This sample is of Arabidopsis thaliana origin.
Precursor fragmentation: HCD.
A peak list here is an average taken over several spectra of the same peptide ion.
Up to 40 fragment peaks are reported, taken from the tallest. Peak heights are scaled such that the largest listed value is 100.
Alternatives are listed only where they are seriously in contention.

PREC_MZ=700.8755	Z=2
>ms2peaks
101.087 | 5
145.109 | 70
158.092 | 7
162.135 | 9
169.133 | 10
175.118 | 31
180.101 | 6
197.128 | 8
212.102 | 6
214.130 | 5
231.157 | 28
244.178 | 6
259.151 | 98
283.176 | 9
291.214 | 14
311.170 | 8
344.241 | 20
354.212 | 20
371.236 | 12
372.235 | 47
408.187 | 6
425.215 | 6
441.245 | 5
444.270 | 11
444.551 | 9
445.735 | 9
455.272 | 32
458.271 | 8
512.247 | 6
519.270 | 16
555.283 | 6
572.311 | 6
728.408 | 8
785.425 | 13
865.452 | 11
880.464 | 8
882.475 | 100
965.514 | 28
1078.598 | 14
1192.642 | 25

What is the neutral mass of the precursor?
Result 1399.736 Da; calc: (m/z − 1.00728) × 2.

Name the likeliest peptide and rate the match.
(itraq4)-NLM(ox)PGGVNSPVR
Probability: 99%

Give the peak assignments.
- tag ion, 145.109
- y1-NH3, 158.092
- internal PV-CO, 169.133
- y1, 175.118
- internal PV, 197.128
- internal PGG, 212.102
- a1, 231.157
- b1, 259.151
- internal PGGV, 311.170
- a2, 344.241
- y3, 371.236
- b2, 372.235
- internal PGGVN, 425.215
- y4-NH3, 441.245
- b3-CH4SO, 455.272
- y4, 458.271
- internal PGGVNS, 512.247
- b3, 519.270
- y5-NH3, 555.283
- y5, 572.311
- y7, 728.408
- y8, 785.425
- y9-NH3, 865.452
- y9, 882.475
- y10-CH4SO, 965.514
- y11-CH4SO, 1078.598

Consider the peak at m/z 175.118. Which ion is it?
The signal at m/z 175.118 is annotated y1: the last residue (R), charge 1+.